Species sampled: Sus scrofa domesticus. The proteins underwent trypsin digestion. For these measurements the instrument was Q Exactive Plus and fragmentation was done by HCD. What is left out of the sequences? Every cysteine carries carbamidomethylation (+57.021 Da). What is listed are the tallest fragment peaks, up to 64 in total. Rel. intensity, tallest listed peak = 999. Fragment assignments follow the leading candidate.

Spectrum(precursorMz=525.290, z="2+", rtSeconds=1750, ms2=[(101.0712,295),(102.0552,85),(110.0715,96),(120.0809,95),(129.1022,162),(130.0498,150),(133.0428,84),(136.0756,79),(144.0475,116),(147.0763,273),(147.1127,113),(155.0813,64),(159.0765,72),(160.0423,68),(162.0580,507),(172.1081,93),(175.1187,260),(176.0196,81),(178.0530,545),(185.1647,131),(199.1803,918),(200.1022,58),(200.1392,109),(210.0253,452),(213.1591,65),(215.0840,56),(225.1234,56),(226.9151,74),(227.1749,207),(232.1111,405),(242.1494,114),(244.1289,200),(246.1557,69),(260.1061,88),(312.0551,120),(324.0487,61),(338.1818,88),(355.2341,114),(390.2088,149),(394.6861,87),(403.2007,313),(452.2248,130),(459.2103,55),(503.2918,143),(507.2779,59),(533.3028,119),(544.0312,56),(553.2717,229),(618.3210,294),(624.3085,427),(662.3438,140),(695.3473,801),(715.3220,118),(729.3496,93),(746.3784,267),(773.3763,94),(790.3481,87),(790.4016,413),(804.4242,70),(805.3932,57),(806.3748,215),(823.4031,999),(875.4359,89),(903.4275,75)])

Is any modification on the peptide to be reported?
None.

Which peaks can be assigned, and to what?
m/z 823.40: y7
m/z 199.18: a2
m/z 695.35: y6
m/z 624.31: y5
m/z 403.20: y7-H2O²⁺
m/z 101.07: immonium Q
m/z 175.12: y1
m/z 553.27: y4
m/z 806.37: y7-NH3
m/z 227.17: b2
m/z 244.13: internal-AAT
m/z 452.22: y3
m/z 355.23: b3
m/z 338.18: y2
m/z 136.08: immonium Y
m/z 805.39: y7-H2O

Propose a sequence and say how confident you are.
LIQAATNYR
Reliability: 99%
Further peaks fit a co-eluting peptide: AKEEQELQDIQSR [z=3] - b2 200.14, y3 390.21, y4 503.29, y5 618.32, b6 715.32, y6 746.38